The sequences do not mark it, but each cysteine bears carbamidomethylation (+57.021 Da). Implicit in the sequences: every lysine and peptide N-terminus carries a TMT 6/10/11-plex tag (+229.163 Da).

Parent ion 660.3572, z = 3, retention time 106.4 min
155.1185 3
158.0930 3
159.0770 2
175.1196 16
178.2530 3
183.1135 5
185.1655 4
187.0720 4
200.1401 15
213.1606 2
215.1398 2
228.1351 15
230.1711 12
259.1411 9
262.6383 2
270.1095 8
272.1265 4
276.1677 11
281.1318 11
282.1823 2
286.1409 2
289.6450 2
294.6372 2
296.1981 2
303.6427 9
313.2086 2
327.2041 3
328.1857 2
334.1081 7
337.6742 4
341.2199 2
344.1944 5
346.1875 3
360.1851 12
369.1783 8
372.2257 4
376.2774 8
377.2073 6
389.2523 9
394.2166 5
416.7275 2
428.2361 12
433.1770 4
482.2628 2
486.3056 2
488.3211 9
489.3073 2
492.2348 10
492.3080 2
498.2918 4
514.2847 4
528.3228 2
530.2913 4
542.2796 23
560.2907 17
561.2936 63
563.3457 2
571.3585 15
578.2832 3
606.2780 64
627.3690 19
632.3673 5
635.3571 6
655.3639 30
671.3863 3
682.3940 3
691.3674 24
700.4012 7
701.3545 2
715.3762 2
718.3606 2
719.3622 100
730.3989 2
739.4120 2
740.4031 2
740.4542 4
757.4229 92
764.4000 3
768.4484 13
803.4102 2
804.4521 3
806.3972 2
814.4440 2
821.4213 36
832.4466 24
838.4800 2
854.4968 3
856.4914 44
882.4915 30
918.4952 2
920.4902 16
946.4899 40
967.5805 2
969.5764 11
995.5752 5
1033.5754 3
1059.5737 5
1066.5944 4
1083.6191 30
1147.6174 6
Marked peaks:
175.1196  y1
276.1677  y2
389.2523  y3
488.3211  y4
635.3571  y5
764.4000  y6
821.4213  y7
920.4902  y8
1033.5754  y9
1147.6174  y10
377.2073  b1
492.2348  b2
606.2780  b3
719.3622  b4
832.4466  b5
946.4899  b6
1059.5737  b7
158.0930  y1-17
259.1411  y2-17
372.2257  y3-17
571.3585  y5-64
700.4012  y6-64
757.4229  y7-64
803.4102  y7-18
856.4914  y8-64
969.5764  y9-64
1083.6191  y10-64
428.2361  b2-64
542.2796  b3-64
655.3639  b4-64
701.3545  b4-18
768.4484  b5-64
814.4440  b5-18
882.4915  b6-64
995.5752  b7-64
578.2832  a3
691.3674  a4
804.4521  a5
918.4952  a6
286.1409  int VGE
327.2041  int NLV
334.1081  int GEM[Oxidation]
341.2199  int NLI
433.1770  int VGEM[Oxidation]
230.1711  whole tag
Possible peptides:
1. M[Oxidation]DNLINLVGEM[Oxidation]VITR (confident)
Molecular formula: C81[13C]4H148N21[15N]O27S2
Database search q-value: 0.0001
Protein's organism: Desulfitobacterium hafniense
Residues whose order the peaks leave open: none

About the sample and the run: The sample originates from Desulfitobacterium hafniense DCB-2. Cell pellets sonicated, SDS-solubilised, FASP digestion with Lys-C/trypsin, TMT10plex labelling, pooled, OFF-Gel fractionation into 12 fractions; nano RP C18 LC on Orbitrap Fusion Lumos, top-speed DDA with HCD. Experimental condition: strain: DCB-2; material: cells; extract: OFF-Gel peptide fraction; fraction: 01. Protease: trypsin. Data were collected with HCD fragmentation on Orbitrap Fusion Lumos.